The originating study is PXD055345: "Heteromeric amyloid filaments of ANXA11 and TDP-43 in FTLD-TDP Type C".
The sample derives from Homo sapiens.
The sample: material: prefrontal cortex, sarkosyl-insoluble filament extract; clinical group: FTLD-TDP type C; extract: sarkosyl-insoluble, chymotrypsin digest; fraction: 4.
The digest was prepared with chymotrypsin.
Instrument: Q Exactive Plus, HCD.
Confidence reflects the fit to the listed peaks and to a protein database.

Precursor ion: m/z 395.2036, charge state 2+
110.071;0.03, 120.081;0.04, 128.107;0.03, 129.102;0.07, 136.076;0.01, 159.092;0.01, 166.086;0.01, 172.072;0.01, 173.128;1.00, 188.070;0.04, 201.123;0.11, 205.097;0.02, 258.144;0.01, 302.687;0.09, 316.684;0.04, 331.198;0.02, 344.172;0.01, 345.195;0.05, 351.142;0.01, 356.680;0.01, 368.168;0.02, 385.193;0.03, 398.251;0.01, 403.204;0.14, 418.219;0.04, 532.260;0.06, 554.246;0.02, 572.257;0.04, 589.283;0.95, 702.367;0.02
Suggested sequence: SLGNGRW
Probability correct: 0.99
Formula: C34H52N12O10
Error: -0.4 ppm
Bond coverage: 5 of 6
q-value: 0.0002
From protein: 2',3'-cyclic-nucleotide 3'-phosphodiesterase (CNP, P09543)
Organism: Homo sapiens
Residues the ladder does not order: G5-R6
Marked peaks: 205.097 (y1 +W), 418.219 (y3 +GR), 532.260 (y4 +N), 589.283 (y5 +G), 702.367 (y6 +L), 201.123 (b2 +SL), 258.144 (b3 +G), 344.172 (y2-NH3), 572.257 (y5-NH3), 173.128 (a2), 172.072 (int GN), 385.193 (int GNGR), 159.092 (Imm-W)